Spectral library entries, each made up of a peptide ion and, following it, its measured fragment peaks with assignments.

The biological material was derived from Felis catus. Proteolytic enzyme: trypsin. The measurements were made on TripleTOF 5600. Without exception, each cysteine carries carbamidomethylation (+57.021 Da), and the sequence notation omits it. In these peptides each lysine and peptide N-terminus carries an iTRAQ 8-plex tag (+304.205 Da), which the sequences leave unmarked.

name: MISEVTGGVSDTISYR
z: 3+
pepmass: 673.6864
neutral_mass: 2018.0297
"Peak","mass/charge","Intensity","ion"
"1","136.074","82.0","imm Y"
"2","141.098","11.5",""
"3","155.081","13.1",""
"4","159.091","13.2",""
"5","175.120","45.0","y1"
"6","201.127","10.0",""
"7","216.097","14.3","internal TGG"
"8","219.193","12.7",""
"9","305.208","15.1",""
"10","425.216","15.3","y3"
"11","436.248","34.5","b1"
"12","436.264","21.8",""
"13","451.316","11.9",""
"14","468.276","20.7",""
"15","497.281","10.4",""
"16","531.286","27.5",""
"17","549.337","28.2","b2"
"18","591.334","19.9",""
"19","591.352","18.8",""
"20","615.350","28.2",""
"21","616.314","10.1",""
"22","618.331","9.7",""
"23","618.366","13.1","b3-H2O"
"24","628.313","12.2",""
"25","628.338","100.0",""
"26","628.359","36.9",""
"27","636.375","21.7","b3"
"28","639.349","38.4","y5"
"29","644.384","11.9",""
"30","704.411","19.5",""
"31","704.437","17.7",""
"32","715.394","14.2",""
"33","733.402","10.5",""
"34","737.404","10.0",""
"35","754.368","13.5","y6"
"36","754.401","11.6",""
"37","765.405","38.4","b4"
"38","765.435","19.9",""
"39","778.380","14.2",""
"40","778.403","14.2",""
"41","778.425","12.8",""
"42","791.411","16.9",""
"43","832.463","10.4",""
"44","841.374","20.3",""
"45","841.405","72.3","y7"
"46","864.480","14.3","b5"
"47","867.450","11.2",""
"48","867.491","9.8",""
"49","921.490","12.6",""
"50","922.440","15.8",""
"51","923.470","12.2",""
"52","930.481","12.3",""
"53","940.475","10.1","y8"
"54","997.474","13.5",""
"55","1052.577","10.0",""
"56","1054.487","13.5",""
"57","1054.514","16.6","y10"
"58","1079.550","14.5","b8"
"59","1135.594","15.7",""
"60","1135.640","10.2",""
"61","1153.612","11.9",""
"62","1155.543","23.6",""
"63","1155.577","10.5","y11"
"64","1155.606","9.8",""
//
Confidence in the match: firm, 99%

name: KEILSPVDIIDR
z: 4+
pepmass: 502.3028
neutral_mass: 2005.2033
"Peak","mass/charge","Intensity","ion"
"1","110.072","20.1",""
"2","136.075","18.4",""
"3","141.095","8.4",""
"4","143.102","12.9",""
"5","145.103","18.8",""
"6","147.112","10.5",""
"7","149.115","7.3",""
"8","159.101","11.0",""
"9","163.108","12.9",""
"10","169.134","22.1",""
"11","173.126","8.3",""
"12","175.119","48.0","y1"
"13","197.133","13.0",""
"14","201.125","16.9","internal LS"
"15","201.183","31.2",""
"16","203.187","11.6",""
"17","205.194","18.3",""
"18","207.116","7.7",""
"19","215.138","8.4",""
"20","219.188","9.1",""
"21","219.197","14.2",""
"22","221.198","14.2",""
"23","223.203","12.2",""
"24","229.121","11.6","internal DI"
"25","273.124","11.6","y2-NH3"
"26","290.145","12.2","y2"
"27","305.211","18.3",""
"28","305.214","20.1","tag ion"
"29","312.150","9.1",""
"30","323.215","12.2",""
"31","376.244","8.7",""
"32","388.289","7.7",""
"33","403.231","11.0","y3"
"34","404.279","7.7",""
"35","420.230","9.0",""
"36","440.276","8.1",""
"37","451.316","41.6",""
"38","490.321","24.6","b3++"
"39","516.315","18.9","y4"
"40","522.356","10.3",""
"41","561.365","7.3",""
"42","562.349","12.6",""
"43","618.363","7.3",""
"44","620.366","8.4",""
"45","631.317","10.4",""
"46","631.329","12.4",""
"47","631.343","61.5","y5"
"48","648.371","8.4",""
"49","730.383","10.3",""
"50","730.418","13.6","y6"
"51","737.489","16.9",""
"52","737.519","16.1","b1"
"53","827.447","7.7","y7"
"54","827.491","10.3",""
"55","828.464","10.3",""
"56","838.552","22.7","a2"
"57","866.554","100.0","b2"
"58","914.505","12.9","y8"
"59","949.622","7.9",""
"60","951.649","24.5","a3"
"61","979.601","9.1",""
"62","1092.698","11.8",""
"63","1161.731","25.2","b5-H2O"
"64","1179.742","12.4","b5"
//
Confidence in the match: firm, 99%

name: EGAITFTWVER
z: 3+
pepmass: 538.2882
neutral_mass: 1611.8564
"Peak","mass/charge","Intensity","ion"
"1","129.065","2.9","internal GA"
"2","130.065","5.4",""
"3","132.080","6.2",""
"4","143.105","5.1",""
"5","145.105","5.3",""
"6","158.093","6.7","y1-NH3"
"7","159.090","29.7","imm W"
"8","170.059","2.8",""
"9","175.118","31.0","y1"
"10","176.106","5.4",""
"11","187.086","4.5",""
"12","201.123","3.5","internal VE-CO"
"13","201.183","6.8",""
"14","215.139","3.3","internal IT"
"15","219.192","3.9",""
"16","221.128","23.7","internal TF-CO"
"17","229.117","4.6","internal VE"
"18","241.133","4.4",""
"19","249.124","8.8","internal TF"
"20","258.160","9.2",""
"21","260.139","13.1","internal TW-CO"
"22","269.125","7.5",""
"23","270.124","4.6","internal TW-H2O"
"24","287.135","8.7","y2-NH3"
"25","288.134","18.2","internal TW"
"26","304.161","9.1","y2"
"27","305.208","2.9",""
"28","305.209","4.6",""
"29","332.157","3.7",""
"30","350.167","5.0",""
"31","368.194","3.4",""
"32","386.203","6.7","y3-NH3"
"33","403.231","25.7","y3"
"34","406.256","3.3","a1"
"35","417.190","4.7",""
"36","434.253","35.6","b1"
"37","463.276","3.3","a2"
"38","490.273","5.2",""
"39","491.275","82.1","b2"
"40","518.240","3.4",""
"41","534.316","40.2","a3"
"42","555.257","3.0",""
"43","561.312","6.6",""
"44","562.312","100.0","b3"
"45","571.302","5.4","y4-H2O"
"46","572.276","5.0","y4-NH3"
"47","589.311","37.2","y4"
"48","590.300","3.5","y10++"
"49","646.332","3.7",""
"50","647.397","5.0",""
"51","647.422","3.0",""
"52","675.400","19.5","b4"
"53","690.357","46.1","y5"
"54","732.414","2.7",""
"55","758.421","8.7",""
"56","758.446","11.8","b5-H2O"
"57","776.445","7.0","b5"
"58","819.396","4.4",""
"59","837.427","29.1","y6"
"60","894.438","4.6",""
"61","920.469","4.2","y7-H2O"
"62","920.492","2.8",""
"63","938.474","33.4","y7"
"64","939.509","2.7",""
//
Confidence in the match: firm, 99%

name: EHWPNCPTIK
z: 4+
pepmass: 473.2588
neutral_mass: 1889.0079
"Peak","mass/charge","Intensity","ion"
"1","110.072","28.8","imm H"
"2","129.103","4.7",""
"3","130.065","5.7",""
"4","130.086","4.1",""
"5","132.079","9.9",""
"6","133.043","11.2","imm C(cam)"
"7","139.086","4.6",""
"8","141.096","4.5",""
"9","143.105","11.1",""
"10","145.105","12.6",""
"11","147.112","4.3",""
"12","149.115","3.8",""
"13","153.107","9.7",""
"14","159.092","72.5","imm W"
"15","167.083","8.5",""
"16","170.060","6.0",""
"17","171.113","11.9",""
"18","175.116","3.6",""
"19","181.097","4.5",""
"20","184.109","11.6","internal PN-CO"
"21","201.183","40.0",""
"22","203.183","14.1",""
"23","205.189","12.9",""
"24","212.104","36.6","internal PN"
"25","215.123","4.9",""
"26","219.194","21.8",""
"27","221.194","8.1",""
"28","223.201","7.3",""
"29","229.131","8.9",""
"30","233.134","3.6",""
"31","267.112","4.5",""
"32","275.082","4.0","internal NC"
"33","281.127","5.9",""
"34","305.212","7.8","tag ion"
"35","323.219","4.7",""
"36","341.126","5.8",""
"37","344.142","9.8",""
"38","365.202","4.1",""
"39","372.134","17.1","internal PNC"
"40","398.189","4.9",""
"41","406.260","8.6","a1"
"42","433.258","4.2",""
"43","434.254","84.7","b1"
"44","440.279","3.6",""
"45","451.317","59.4","y1"
"46","525.305","3.7",""
"47","543.318","38.9","a2"
"48","553.307","3.7","b2-H2O"
"49","564.401","15.5","y2"
"50","570.310","6.3",""
"51","571.314","100.0","b2"
"52","572.297","6.5",""
"53","713.407","5.4",""
"54","729.390","36.2","a3"
"55","730.404","5.1",""
"56","757.357","5.1",""
"57","757.370","5.3",""
"58","757.390","23.3",""
"59","757.396","12.4","b3"
"60","854.423","4.4",""
"61","854.456","6.4",""
"62","968.488","12.3","b5"
"63","985.510","3.7",""
"64","1100.517","5.5",""
//
Confidence in the match: firm, 99%

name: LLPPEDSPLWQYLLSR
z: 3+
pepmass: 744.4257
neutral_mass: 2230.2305
"Peak","mass/charge","Intensity","ion"
"1","132.079","6.4",""
"2","136.076","9.1","imm Y"
"3","139.086","6.7",""
"4","141.093","8.2",""
"5","147.109","7.2",""
"6","158.093","6.7","y1-NH3"
"7","159.091","29.5","imm W"
"8","170.060","8.2",""
"9","175.117","20.3","y1"
"10","183.148","10.6","internal LP-CO"
"11","197.128","7.5",""
"12","201.181","8.3",""
"13","211.143","10.6","internal LP"
"14","227.102","9.3","internal PE"
"15","243.135","6.5",""
"16","258.114","6.7",""
"17","262.152","14.3","y2"
"18","277.153","7.7","internal YL"
"19","298.120","8.6",""
"20","305.204","18.1",""
"21","315.151","7.1",""
"22","324.140","6.7",""
"23","342.124","6.4",""
"24","375.236","10.1","y3"
"25","376.260","9.4",""
"26","390.297","16.8","a1"
"27","418.294","100.0","b1"
"28","439.184","20.7","internal PPED"
"29","451.310","8.3",""
"30","478.204","6.5",""
"31","488.322","21.7","y4"
"32","503.385","15.3","a2"
"33","508.207","11.6",""
"34","526.209","12.7",""
"35","526.233","9.3",""
"36","531.374","87.5","b2"
"37","531.406","8.6",""
"38","617.391","8.3",""
"39","645.317","7.9",""
"40","651.374","22.9","y5"
"41","651.394","10.8",""
"42","708.348","6.8",""
"43","736.339","10.0",""
"44","746.417","7.8",""
"45","746.443","12.0",""
"46","762.399","10.8",""
"47","779.408","7.5",""
"48","779.440","25.2","y6"
"49","779.477","8.6",""
"50","780.432","8.3",""
"51","802.473","9.3",""
"52","817.451","9.8",""
"53","817.488","10.5",""
"54","916.458","8.6",""
"55","948.503","8.2","y7-NH3"
"56","965.502","32.2",""
"57","965.535","36.7","y7"
"58","969.587","6.4",""
"59","1056.601","7.1","b7"
"60","1175.627","9.3",""
"61","1175.664","18.3","y9"
"62","1262.712","8.2","y10"
"63","1266.728","9.0","b9"
"64","1377.729","7.9","y11"
//
Confidence in the match: firm, 99%

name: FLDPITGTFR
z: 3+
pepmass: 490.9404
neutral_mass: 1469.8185
"Peak","mass/charge","Intensity","ion"
"1","136.074","19.4",""
"2","139.088","13.4",""
"3","141.092","7.7",""
"4","143.104","11.6",""
"5","145.103","18.1",""
"6","147.110","7.7",""
"7","153.111","16.8",""
"8","158.093","12.9","y1-NH3"
"9","163.112","7.7",""
"10","175.118","44.1","y1"
"11","183.148","18.7",""
"12","190.101","8.3",""
"13","196.064","8.3",""
"14","201.185","18.1",""
"15","213.087","8.3",""
"16","215.134","7.7",""
"17","219.196","16.7",""
"18","221.122","10.3",""
"19","229.117","9.6",""
"20","233.166","7.0",""
"21","304.223","12.1",""
"22","305.164","14.8","y2-NH3"
"23","305.204","13.4",""
"24","321.156","12.1",""
"25","322.191","8.5","y2"
"26","338.181","10.9",""
"27","374.231","9.6",""
"28","375.240","9.3",""
"29","392.251","9.0",""
"30","406.208","7.0","y3-NH3"
"31","418.286","8.5",""
"32","420.237","7.0",""
"33","423.247","7.1",""
"34","424.287","15.4","a1"
"35","440.270","8.3",""
"36","445.254","7.0",""
"37","451.265","14.8",""
"38","451.302","7.0",""
"39","451.321","7.7",""
"40","452.277","100.0","b1"
"41","463.276","16.7",""
"42","468.268","31.4",""
"43","480.255","8.4","y4"
"44","480.271","7.7",""
"45","523.281","7.0",""
"46","534.346","10.2",""
"47","537.250","6.6",""
"48","537.300","10.6",""
"49","562.347","13.4",""
"50","565.356","11.6","b2"
"51","581.299","49.7","y5"
"52","581.315","41.9",""
"53","582.390","7.4",""
"54","633.381","6.7",""
"55","676.373","7.7","y6-H2O"
"56","680.385","53.1","b3"
"57","680.418","31.0",""
"58","681.370","9.6",""
"59","694.403","23.3",""
"60","744.412","10.2",""
"61","791.412","8.3",""
"62","791.433","7.1","y7"
"63","791.451","16.3",""
"64","871.357","7.0",""
//
Confidence in the match: firm, 99%